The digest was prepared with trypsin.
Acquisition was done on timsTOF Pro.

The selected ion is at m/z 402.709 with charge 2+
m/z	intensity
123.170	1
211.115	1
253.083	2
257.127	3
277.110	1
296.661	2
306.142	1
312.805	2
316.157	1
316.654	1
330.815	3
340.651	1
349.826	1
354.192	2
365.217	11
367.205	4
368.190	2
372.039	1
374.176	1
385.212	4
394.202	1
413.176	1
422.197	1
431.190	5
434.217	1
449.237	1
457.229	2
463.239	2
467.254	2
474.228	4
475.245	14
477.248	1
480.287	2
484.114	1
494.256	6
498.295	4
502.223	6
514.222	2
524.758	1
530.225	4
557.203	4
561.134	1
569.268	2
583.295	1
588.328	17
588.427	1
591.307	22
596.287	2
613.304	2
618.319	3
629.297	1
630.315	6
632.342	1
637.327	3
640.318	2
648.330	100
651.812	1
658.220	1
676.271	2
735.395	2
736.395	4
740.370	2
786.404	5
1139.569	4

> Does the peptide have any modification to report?
No, nothing to report.

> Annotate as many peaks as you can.
365.22 (y3 +FAK), 494.26 (y4 +E), 591.31 (y5 +P), 648.33 (y6 +G), 630.32 (y6-18), 316.16 (y6-17^2), 422.20 (b5-18), 569.27 (b6-18), 640.32 (b7-18), 394.20 (precursor-17^2), 431.19 (GPEF internal)

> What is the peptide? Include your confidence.
- GVGPEFAK [90%]

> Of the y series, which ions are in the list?
y3, y4, y5 and y6.

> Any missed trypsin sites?
No, none.

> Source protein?
Glucosidase 2 subunit beta (PDIGIT_LOCUS13337, A0A9W4USI1), residues 71 to 78.